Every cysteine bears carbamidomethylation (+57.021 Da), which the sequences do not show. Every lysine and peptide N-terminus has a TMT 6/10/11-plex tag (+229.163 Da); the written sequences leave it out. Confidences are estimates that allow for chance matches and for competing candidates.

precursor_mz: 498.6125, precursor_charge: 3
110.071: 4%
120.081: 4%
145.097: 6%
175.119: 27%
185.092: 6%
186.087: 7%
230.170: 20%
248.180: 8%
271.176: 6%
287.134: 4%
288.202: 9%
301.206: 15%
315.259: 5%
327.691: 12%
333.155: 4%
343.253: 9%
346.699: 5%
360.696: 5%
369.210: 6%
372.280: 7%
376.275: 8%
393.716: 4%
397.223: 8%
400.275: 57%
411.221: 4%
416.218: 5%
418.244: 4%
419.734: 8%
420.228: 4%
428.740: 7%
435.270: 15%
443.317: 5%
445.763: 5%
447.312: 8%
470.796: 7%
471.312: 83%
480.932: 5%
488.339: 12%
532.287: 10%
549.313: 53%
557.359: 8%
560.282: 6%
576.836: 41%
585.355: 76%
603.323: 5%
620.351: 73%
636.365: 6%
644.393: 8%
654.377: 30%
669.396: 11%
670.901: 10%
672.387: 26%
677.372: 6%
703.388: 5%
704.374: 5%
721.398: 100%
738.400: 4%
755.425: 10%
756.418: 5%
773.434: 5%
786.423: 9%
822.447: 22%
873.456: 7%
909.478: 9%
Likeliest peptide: AVANSTTANFIR
P(correct): 99%
PTMs: only the fixed ones; Theoretical neutral mass: 1492.8201 Da; Error: -2.9 ppm; Bond coverage: 11 of 11; Protein match: 26S proteasome regulatory subunit 6B homolog (CTHT_0016320, G0S283); Position in protein: 217-228; Organism: Chaetomium thermophilum; Precursor neutral mass: 1492.816 Da; Residues the ladder does not order: none
Annotated peaks:
120.081  F immonium
175.119  y1
186.087  internal AN
230.170  whole tag
271.176  y2-NH3
287.134  internal TAN
288.202  y2
301.206  b1
333.155  internal ANF
372.280  a2
400.275  b2
418.244  y3-NH3
435.270  y3
443.317  a3
471.312  b3
532.287  y4-NH3
549.313  y4
557.359  a4
585.355  b4
603.323  y5-NH3
620.351  y5
644.393  a5
654.377  b5-H2O
672.387  b5
703.388  y6-H2O
704.374  y6-NH3
721.398  y6
755.425  b6-H2O
773.434  b6
822.447  y7
909.478  y8

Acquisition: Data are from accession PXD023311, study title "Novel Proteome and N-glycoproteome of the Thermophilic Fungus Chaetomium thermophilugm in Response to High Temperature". The sample was taken from Thermochaetoides thermophila. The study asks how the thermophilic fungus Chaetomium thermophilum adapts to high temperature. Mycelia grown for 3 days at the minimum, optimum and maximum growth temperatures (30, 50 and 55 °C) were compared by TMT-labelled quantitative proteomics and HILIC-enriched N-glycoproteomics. Sample conditions: strain: CGMCC 3.17990; material: mycelium; medium: CCM medium; time: 3 days growth; temperature: 30, 50 and 55 °C mixed in one TMT set; fraction: 4. The digestion used trypsin. The fragmentation method was HCD, and the measurements were made on Q Exactive Plus.